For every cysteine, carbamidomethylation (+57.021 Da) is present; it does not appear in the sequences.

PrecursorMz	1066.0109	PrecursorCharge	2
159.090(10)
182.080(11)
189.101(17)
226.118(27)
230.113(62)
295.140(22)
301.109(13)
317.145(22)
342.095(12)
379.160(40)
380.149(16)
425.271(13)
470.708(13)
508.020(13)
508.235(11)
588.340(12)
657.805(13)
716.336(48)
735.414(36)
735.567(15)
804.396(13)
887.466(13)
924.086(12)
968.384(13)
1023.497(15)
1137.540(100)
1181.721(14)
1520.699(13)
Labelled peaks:
| m/z | ion |
|---|---|
| 182.080 | y1 +Y |
| 588.340 | b5 |
| 735.414 | b6 +F |
| 1023.497 | b8 +CQ |
| 1137.540 | b10 +GG |
| 1520.699 | b14 |
| 379.160 | y3-H2O |
| 380.149 | y3-NH3 |
| 317.145 | internal TQS |
Interpretation: YPTLLFCQGGPQSALTQSY
Conf.: 90%
Modifications: only the fixed ones | Calculated monoisotopic mass: 2130.0092 Da | Mass error: -0.9 ppm | Matched intensity: 43% | Backbone bonds with an ion: 6 of 18 | Protein match: Dipeptidyl aminopeptidase/acylaminoacyl peptidase (SAMN05444388_111135, A0A1M5THK4) | Taxon: Flavobacterium johnsoniae | Observed mass: 2130.007 Da | Stretches of unproven order: Y1-L5, C7-Q8, P11-A14, L15-S18

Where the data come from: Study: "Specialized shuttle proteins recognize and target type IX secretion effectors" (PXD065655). The biological source of the sample is Flavobacterium johnsoniae. Cleavage enzyme: trypsin. The instrument in this experiment was Q Exactive Plus. Fragment peaks have been charge-reduced to 1+ wherever their charge could be determined.